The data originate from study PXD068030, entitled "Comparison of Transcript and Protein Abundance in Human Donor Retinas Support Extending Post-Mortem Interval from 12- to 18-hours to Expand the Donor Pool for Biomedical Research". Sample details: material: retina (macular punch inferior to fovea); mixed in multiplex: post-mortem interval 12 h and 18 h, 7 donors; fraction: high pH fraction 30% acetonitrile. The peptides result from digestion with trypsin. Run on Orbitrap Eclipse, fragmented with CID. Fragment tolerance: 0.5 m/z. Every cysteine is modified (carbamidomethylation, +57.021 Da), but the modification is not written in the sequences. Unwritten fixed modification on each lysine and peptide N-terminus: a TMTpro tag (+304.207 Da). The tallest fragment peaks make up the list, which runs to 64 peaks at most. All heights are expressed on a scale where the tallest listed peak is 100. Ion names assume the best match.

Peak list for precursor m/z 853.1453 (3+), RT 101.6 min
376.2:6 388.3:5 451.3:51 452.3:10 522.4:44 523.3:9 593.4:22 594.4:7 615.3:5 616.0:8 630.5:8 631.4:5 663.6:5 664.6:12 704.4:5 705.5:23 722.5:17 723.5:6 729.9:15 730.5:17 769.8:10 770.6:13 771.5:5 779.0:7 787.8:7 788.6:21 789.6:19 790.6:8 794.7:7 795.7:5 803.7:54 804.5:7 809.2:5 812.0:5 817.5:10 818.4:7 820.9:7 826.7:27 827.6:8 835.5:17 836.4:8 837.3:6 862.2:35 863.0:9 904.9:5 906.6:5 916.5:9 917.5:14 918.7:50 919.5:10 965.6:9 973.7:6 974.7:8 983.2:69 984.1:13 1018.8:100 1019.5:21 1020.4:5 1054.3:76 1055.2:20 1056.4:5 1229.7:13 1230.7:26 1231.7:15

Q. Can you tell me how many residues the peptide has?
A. Residues: 18.

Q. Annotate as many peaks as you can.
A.
451.3 → y1+
522.4 → y2+
593.4 → y3+
722.5 → y4+
835.5 → y5+
906.6 → y6+
723.5 → b4+
965.6 → b6+
769.8 → b11++
826.7 → b12++
862.2 → b13++
918.7 → b14++
983.2 → b15++
1018.8 → b16++
1054.3 → b17++
704.4 → y4-H2O+
817.5 → y5-H2O+ or b12-H2O++
523.3 → y2+ 13C
594.4 → y3+ 13C

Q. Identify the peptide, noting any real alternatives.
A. FSLALECGNIEIALEAAK
ID confidence: 99%

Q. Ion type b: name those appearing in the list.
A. b4, b6, b11, b12, b13, b14, b15, b16 and b17.